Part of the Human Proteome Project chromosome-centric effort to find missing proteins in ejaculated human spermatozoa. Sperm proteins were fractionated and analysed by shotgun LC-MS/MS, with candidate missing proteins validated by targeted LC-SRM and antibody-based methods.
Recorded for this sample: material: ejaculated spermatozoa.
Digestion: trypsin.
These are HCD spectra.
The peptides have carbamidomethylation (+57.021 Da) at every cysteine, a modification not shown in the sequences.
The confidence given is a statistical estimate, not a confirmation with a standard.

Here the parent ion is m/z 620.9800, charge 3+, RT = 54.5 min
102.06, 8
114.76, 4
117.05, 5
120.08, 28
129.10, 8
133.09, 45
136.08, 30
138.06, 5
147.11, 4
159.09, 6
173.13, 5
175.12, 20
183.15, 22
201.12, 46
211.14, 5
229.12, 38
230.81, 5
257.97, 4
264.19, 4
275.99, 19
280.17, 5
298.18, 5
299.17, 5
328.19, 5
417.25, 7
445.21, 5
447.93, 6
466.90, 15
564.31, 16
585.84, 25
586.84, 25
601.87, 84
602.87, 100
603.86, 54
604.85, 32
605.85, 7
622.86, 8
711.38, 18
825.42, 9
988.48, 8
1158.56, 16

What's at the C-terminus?
R, that is, arginine.

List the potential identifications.
VEVTPLSM[Oxidation]YNFFIER
Confidence in the match: secure, 99%
Alternatives: none

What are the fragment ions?
201.12 [a2], 229.12 [b2], 136.08 [imm Y], 120.08 [imm F], 175.12 [y1], 711.38 [y5], 564.31 [y4], 1158.56 [y9-64], 825.42 [y6], 988.48 [y7], 102.06 [imm E], 417.25 [y3], 328.19 [b3], 298.18 [VTP internal], 280.17 [VTP-18 internal], 445.21 [PLSM[Oxidation] internal]

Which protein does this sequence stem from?
Dynein axonemal heavy chain 3 (DNAH3, Q8TD57), residues 2541 to 2555.